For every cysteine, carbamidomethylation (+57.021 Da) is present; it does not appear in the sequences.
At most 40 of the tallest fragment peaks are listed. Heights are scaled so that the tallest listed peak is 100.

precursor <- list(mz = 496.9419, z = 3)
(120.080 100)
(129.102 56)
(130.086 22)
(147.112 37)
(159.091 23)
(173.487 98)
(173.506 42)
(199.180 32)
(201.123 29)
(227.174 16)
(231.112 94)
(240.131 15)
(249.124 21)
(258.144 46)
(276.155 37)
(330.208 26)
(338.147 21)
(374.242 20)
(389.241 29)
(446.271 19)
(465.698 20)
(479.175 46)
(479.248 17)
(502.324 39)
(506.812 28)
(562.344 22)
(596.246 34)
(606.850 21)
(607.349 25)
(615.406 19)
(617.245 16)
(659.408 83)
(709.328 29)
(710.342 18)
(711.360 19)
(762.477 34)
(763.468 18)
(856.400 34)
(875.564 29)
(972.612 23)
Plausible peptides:
* EFAEHIFLLIEK, secure
Theoretical neutral mass: 1487.8024 Da
Intensity explained: 54%
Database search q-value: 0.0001
Neutral mass: 1487.804 Da
What each peak is: 120.08 F immonium; 129.10 y1-H2O; 258.14 y2-H2O; 502.32 y4; 147.11 y1; 276.16 y2; 856.40 b7-H2O; 762.48 y6; 596.25 b5-H2O; 199.18 int. LL-CO; 709.33 b6-H2O; 389.24 y3; 875.56 y7; 506.81 y8 2+; 607.35 y10 2+ M+1; 130.09 y1-NH3; 249.12 a2; 606.85 y10 2+; 338.15 int. AEH; 374.24 int. IFL; 615.41 y5; 227.17 int. LL

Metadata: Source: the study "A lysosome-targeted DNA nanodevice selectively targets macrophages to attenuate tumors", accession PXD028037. The sample analysed here came from Mus musculus. The protein sample was treated with trypsin for digestion. Instrument used: Orbitrap Fusion Lumos. Fragmentation used: HCD.